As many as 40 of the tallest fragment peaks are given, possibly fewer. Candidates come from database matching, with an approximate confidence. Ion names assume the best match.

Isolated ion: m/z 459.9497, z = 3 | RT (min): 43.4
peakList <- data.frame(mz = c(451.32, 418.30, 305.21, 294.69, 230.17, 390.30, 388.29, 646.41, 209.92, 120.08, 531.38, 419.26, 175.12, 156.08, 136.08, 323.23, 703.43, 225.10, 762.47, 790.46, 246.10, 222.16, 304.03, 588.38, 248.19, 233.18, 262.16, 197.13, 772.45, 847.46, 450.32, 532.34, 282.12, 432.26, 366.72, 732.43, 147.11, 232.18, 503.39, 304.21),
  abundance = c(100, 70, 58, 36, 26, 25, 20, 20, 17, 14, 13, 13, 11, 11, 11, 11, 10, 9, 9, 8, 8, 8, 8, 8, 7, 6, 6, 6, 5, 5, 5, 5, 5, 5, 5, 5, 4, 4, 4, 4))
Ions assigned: internal SH (225.10); internal GSH (282.12); y2++ (294.69); intact tag (305.21); y4++ (366.72); a1+ (390.30); b1+ (418.30); y1+ (451.32); a2+ (503.39); b2+ (531.38); y2+ (588.38); b3+ (646.41); b4+ (703.43); y4+ (732.43); a5+ (762.47); b5-H2O+ (772.45); b5+ (790.46); y5+ (847.46)
Best match: (+304.21)-LIDGSHK(+304.21)
Chance of being right: 99%
PTMs: a TMTpro tag on the N-terminus and a TMTpro tag on K7 | Chemical formula: C49[13C]14H106N12[15N]4O17 | Monoisotopic mass: 1376.8273 Da | Error: -0.0 ppm | Bonds covered: 6 of 6 | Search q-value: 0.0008 | Measured neutral mass: 1376.827 Da | Specificity: one end was not made by the enzyme | Residues whose order the peaks leave open: none

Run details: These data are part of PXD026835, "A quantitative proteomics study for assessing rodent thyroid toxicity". Sample origin: Rattus norvegicus. Sample details: strain: Wistar (RjHan:WI), male; material: liver; fraction: 1. Digest: trypsin. The peptide ions were fragmented by HCD; the mass spectrometer was Q Exactive HF.